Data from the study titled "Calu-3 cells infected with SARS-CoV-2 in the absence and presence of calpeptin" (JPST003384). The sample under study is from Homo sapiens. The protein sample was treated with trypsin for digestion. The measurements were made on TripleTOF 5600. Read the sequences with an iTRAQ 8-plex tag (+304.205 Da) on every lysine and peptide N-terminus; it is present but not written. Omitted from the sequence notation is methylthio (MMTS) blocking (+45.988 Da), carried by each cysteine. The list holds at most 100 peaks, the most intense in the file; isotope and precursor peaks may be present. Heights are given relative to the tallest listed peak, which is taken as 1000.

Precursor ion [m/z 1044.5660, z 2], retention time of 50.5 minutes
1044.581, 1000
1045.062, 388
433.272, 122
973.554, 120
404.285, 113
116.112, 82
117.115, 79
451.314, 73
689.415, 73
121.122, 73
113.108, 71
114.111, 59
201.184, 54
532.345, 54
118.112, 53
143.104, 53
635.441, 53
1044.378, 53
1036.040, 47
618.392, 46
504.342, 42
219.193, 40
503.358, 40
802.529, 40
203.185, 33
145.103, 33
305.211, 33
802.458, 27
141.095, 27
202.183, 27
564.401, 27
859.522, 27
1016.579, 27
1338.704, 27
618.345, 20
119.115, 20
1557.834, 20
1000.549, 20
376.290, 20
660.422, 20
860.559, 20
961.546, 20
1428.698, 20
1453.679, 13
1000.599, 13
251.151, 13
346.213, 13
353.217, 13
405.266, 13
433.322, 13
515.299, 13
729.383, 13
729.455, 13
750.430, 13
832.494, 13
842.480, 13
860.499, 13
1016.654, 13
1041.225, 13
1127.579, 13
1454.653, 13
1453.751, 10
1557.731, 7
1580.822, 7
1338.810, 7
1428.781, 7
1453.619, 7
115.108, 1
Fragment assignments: 451.314: y1 +K, 564.401: y2 +L, 635.441: y3 +A, 1127.579: y7, 433.272: b1 +Q, 532.345: b2 +V, 860.499: b5 +QSL, 961.546: b6 +T, 1453.679: b10, 832.494: y5-NH3, 504.342: a2, 1036.040: p-NH3^2, 305.211: cleaved tag, 113.108: tag reporter, 114.111: tag reporter, 115.108: tag reporter, 116.112: tag reporter, 117.115: tag reporter, 118.112: tag reporter, 119.115: tag reporter, 121.122: tag reporter
Putative peptide: QVQSLTCEVDALK
Match confidence: 99%
Modified residues: only the fixed ones; Monoisotopic mass: 2087.1216 Da; Explained intensity: 27%; Bond coverage: 7 of 12; Taxon: Homo sapiens; Neutral mass: 2087.117 Da; Order not fixed by the main ion series: Q3-L5, C7-D10